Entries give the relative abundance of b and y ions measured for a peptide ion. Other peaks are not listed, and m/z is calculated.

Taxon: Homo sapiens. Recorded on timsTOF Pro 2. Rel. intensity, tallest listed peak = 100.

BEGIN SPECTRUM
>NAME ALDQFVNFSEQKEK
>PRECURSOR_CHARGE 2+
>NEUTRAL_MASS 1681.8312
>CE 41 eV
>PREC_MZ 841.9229
MZ	intensity	ion
404.250	42	y3
428.214	33	b4
532.309	36	y4
575.282	100	b5
661.352	32	y5
674.351	26	b6
748.384	45	y6
788.394	43	b7
895.452	29	y7
935.462	38	b8
1009.495	47	y8
1108.563	49	y9
1255.632	37	y10
1498.717	9	y12
1536.733	27	b13
END SPECTRUM

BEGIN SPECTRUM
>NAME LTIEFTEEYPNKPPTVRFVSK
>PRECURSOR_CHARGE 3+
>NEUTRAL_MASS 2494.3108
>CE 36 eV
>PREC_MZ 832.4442
MZ	intensity	ion
328.223	38	b3
457.266	86	b4
480.282	18	y4
515.806	77	y9++
579.853	70	y10++
604.334	28	b5
636.875	37	y11++
685.401	100	y12++
705.382	44	b6
766.933	46	y13++
831.454	6	y14++
834.424	26	b7
836.499	43	y7
895.975	56	y15++
933.552	38	y8
946.499	54	y16++
1008.525	63	b17++
1020.033	61	y17++
1030.604	44	y9
1084.555	39	y18++
1131.594	51	b19++
1141.097	5	y19++
1175.110	24	b20++
1191.621	63	y20++
1223.583	4	b10
1272.742	15	y11
1369.795	37	y12
END SPECTRUM

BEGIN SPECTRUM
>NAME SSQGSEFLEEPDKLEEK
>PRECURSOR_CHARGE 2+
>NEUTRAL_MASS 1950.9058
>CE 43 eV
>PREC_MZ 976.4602
MZ	intensity	ion
447.183	68	b5
646.377	49	y5
723.294	100	b7
836.378	50	b8
858.457	24	y7
965.421	20	b9
987.499	30	y8
1094.464	68	b10
1116.542	41	y9
END SPECTRUM

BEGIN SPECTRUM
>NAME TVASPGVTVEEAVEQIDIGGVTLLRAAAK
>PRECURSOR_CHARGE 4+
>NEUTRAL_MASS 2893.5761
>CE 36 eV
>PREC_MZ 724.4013
MZ	intensity	ion
201.123	42	b2
272.160	62	b3
289.187	29	y3
359.193	65	b4
456.245	22	b5
500.319	28	y10++
513.267	24	b6
516.325	35	y5
528.830	30	y11++
585.372	62	y12++
612.335	34	b7
629.409	19	y6
642.885	52	y13++
699.427	91	y14++
713.383	23	b8
742.493	12	y7
763.457	67	y15++
812.451	26	b9
827.978	100	y16++
843.541	27	y8
877.512	54	y17++
913.031	34	y18++
941.494	46	b10
942.609	32	y9
977.552	82	y19++
999.631	31	y10
1042.073	24	y20++
1056.652	66	y11
1070.536	28	b11
1091.608	21	y21++
1141.573	25	b12
1142.131	32	y22++
1169.736	19	y12
1191.666	34	y23++
1240.642	29	b13
1268.703	22	y25++
1284.763	13	y13
1369.685	20	b14
1397.848	17	y14
END SPECTRUM

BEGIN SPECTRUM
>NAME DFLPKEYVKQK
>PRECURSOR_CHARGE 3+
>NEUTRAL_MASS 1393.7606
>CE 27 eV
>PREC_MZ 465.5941
MZ	intensity	ion
263.103	29	b2
275.171	48	y2
376.187	48	b3
403.266	45	y3
461.771	58	y7++
502.335	27	y4
510.298	64	y8++
566.840	100	y9++
640.374	52	y10++
665.398	43	y5
730.377	62	b6
794.441	94	y6
893.440	18	b7
922.536	32	y7
992.509	25	b8
END SPECTRUM

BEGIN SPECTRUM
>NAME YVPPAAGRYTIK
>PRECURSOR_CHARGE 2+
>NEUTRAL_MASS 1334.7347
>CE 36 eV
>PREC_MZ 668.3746
MZ	intensity	ion
260.197	44	y2
360.192	42	b3
680.409	27	y5
737.430	37	y6
879.505	29	y8
976.557	75	y9
1073.610	100	y10
END SPECTRUM

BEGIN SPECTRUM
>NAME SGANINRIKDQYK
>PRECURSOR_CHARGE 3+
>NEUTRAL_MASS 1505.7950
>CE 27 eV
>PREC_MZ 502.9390
MZ	intensity	ion
216.098	23	b3
310.176	19	y2
330.141	18	b4
357.188	23	b7++
397.724	21	y6++
438.235	23	y3
443.225	24	b5
475.775	18	y7++
477.778	23	b9++
532.796	17	y8++
535.291	30	b10++
553.262	43	y4
589.338	51	y9++
599.320	15	b11++
646.359	100	y10++
680.852	30	b12++
681.357	26	y5
681.878	27	y11++
710.389	85	y12++
713.369	10	b7
794.441	9	y6
826.453	18	b8
950.542	9	y7
1064.585	16	y8
END SPECTRUM

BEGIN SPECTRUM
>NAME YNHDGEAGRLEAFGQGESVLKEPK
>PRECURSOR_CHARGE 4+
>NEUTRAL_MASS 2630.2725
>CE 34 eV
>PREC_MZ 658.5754
MZ	intensity	ion
400.747	80	y7++
501.303	87	y4
530.199	61	b4
587.221	42	b5
614.387	47	y5
621.779	36	b11++
657.297	66	b12++
659.854	54	y12++
713.456	74	y6
730.831	65	b13++
759.342	74	b14++
787.301	52	b7
800.488	39	y7
823.371	100	b15++
851.882	78	b16++
916.403	79	b17++
929.530	40	y8
986.552	35	y9
1171.632	20	y11
1318.700	48	y12
END SPECTRUM